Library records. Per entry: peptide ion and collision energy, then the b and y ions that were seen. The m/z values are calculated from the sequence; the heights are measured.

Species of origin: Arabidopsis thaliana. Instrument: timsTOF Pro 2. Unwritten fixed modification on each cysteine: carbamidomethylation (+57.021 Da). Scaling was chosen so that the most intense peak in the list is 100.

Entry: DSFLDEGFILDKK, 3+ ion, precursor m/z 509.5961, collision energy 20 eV
503.32/46 "y4"
589.33/89 "y10++"
662.86/100 "y11++"
706.38/72 "y12++"
820.49/31 "y7"
949.54/45 "y8"
1064.56/44 "y9"

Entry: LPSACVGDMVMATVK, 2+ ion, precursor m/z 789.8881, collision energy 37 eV
347.23/72 "y3"
529.24/79 "b5"
549.31/53 "y5"
628.31/88 "b6"
685.33/100 "b7"
951.46/79 "y9"
1050.53/61 "y10"
1281.60/8 "y12"

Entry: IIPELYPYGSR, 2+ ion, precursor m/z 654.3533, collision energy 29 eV
453.27/98 "b4"
579.29/100 "y5"
742.35/100 "y6"
855.44/49 "y7"
984.48/83 "y8"
1081.53/39 "y9"

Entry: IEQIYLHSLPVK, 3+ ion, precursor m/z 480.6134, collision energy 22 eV
343.23/69 "y3"
397.25/71 "y7++"
456.32/36 "y4"
535.32/42 "y9++"
543.35/50 "y5"
549.30/60 "b9++"
599.35/65 "y10++"
663.87/100 "y11++"
680.41/40 "y6"
793.49/10 "y7"

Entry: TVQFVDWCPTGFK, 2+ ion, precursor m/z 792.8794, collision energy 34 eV
329.18/85 "b3"
351.20/49 "y3"
476.25/76 "b4"
549.30/77 "y5"
575.32/79 "b5"
709.33/100 "y6"
876.43/34 "b7"
895.41/69 "y7"
1010.44/62 "y8"
1109.51/72 "y9"
1256.58/30 "y10"
1384.64/46 "y11"

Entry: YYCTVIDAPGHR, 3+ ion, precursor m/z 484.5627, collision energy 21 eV
327.13/20 "b2"
383.20/80 "y7++"
466.25/76 "y4"
483.26/66 "y9++"
487.16/100 "b3"
537.29/50 "y5"
652.32/74 "y6"
687.28/39 "b5"
765.40/63 "y7"
800.36/12 "b6"
965.52/41 "y9"

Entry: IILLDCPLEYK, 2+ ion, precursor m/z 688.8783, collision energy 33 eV
340.26/54 "b3"
453.34/15 "b4"
649.36/55 "y5"
728.40/45 "b6"
809.39/100 "y6"
924.41/64 "y7"
1037.50/45 "y8"
1150.58/12 "y9"
1263.67/22 "y10"

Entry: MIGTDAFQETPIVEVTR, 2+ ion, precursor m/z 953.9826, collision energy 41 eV
276.17/45 "y2"
403.20/100 "b4"
504.28/31 "y4"
518.23/65 "b5"
736.33/6 "b7"
813.48/67 "y7"
914.53/13 "y8"
1043.57/24 "y9"
1094.48/34 "b10"
1171.63/57 "y10"
1389.74/37 "y12"